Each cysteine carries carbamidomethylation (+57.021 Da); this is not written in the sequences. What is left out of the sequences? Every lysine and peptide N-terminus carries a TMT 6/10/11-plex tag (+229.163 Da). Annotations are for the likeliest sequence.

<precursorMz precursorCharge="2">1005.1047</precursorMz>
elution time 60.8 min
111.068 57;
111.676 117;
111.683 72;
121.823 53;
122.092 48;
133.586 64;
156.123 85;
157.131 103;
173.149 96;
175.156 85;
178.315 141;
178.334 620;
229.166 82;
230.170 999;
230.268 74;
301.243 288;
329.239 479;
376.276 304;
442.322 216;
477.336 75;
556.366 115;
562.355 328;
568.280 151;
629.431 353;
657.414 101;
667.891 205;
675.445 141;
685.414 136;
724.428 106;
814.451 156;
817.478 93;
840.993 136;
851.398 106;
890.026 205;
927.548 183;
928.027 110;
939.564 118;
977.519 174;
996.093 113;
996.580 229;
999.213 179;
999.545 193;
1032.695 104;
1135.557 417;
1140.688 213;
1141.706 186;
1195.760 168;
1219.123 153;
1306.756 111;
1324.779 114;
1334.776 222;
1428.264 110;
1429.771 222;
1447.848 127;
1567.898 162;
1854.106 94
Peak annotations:
376.28	y1
562.36	y2
675.45	y3
1032.70	y4
1195.76	y5
1567.90	y8
840.99	y9++
329.24	b1
442.32	b2
556.37	b3
685.41	b4
814.45	b5
977.52	b6
1334.78	b7
667.89	b7++
1447.85	b8
724.43	b8++
817.48	b9++
301.24	a1
657.41	a4
996.09	p-H2O++
996.58	p-NH3++
230.17	whole tag
Top hit: VINEEYKIWK (prob. 0.99)
PTMs: only the fixed ones; Formula: C87[13C]12H156N17[15N]3O23; Calculated mass: 2008.1966 Da; Error: -0.9 ppm; Matched intensity: 51%; Bonds covered: 9 of 9; Precursor neutral mass: 2008.195 Da

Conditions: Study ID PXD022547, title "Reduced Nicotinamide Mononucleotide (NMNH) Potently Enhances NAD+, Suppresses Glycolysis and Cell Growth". The biological material was derived from Homo sapiens. Experimental condition: material: cultured cells. The protease used was trypsin. Fragment spectra were generated by HCD and measured on Orbitrap Fusion Lumos.